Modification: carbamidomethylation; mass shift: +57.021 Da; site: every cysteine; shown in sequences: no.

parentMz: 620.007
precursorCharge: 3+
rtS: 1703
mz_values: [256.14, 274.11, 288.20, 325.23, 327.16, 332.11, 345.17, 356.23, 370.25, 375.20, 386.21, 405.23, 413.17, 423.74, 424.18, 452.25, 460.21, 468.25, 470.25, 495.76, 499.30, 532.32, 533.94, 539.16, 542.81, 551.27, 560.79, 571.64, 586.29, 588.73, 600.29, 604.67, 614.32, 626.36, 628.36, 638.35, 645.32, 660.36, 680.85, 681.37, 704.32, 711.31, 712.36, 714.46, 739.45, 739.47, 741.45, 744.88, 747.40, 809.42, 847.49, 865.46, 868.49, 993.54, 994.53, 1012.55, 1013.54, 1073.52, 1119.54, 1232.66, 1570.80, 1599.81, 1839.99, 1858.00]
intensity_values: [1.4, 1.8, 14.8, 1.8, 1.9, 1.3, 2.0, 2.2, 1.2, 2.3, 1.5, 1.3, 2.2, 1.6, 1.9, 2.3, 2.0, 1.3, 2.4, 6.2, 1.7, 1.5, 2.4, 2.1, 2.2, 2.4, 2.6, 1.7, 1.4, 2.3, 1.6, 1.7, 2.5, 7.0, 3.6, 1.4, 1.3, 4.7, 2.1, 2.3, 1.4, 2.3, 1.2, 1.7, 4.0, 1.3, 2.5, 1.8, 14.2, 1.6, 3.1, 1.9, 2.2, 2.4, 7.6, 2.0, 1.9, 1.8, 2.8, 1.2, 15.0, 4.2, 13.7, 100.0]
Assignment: KLQQQIESGVSEKDIR
How sure: 99%
Mods: none
Species: Flavobacterium johnsoniae
Neutral mass: 1856.999 Da
Fragment assignments: 288.20 = y2, 660.36 = y5, 747.40 = y6, 423.74 = y7^2, 452.25 = y8^2, 495.76 = y9^2, 1232.66 = y11, 680.85 = y12^2, 744.88 = y13^2, 865.46 = y15^2, 370.25 = b3, 626.36 = b5, 739.45 = b6, 868.49 = b7, 1012.55 = b9, 1570.80 = b14, 386.21 = y3-NH3, 551.27 = y10-H2O^2, 1599.81 = y14-NH3, 994.53 = b9-H2O, 614.32 = p-NH3^3, 1858.00 = p, 460.21 = int. SEKD

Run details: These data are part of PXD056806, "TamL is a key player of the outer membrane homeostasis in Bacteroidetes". The specimen is from Flavobacterium johnsoniae. Experimental condition: medium: CYE medium. Protein digestion was performed with trypsin. Which instrument? timsTOF Pro.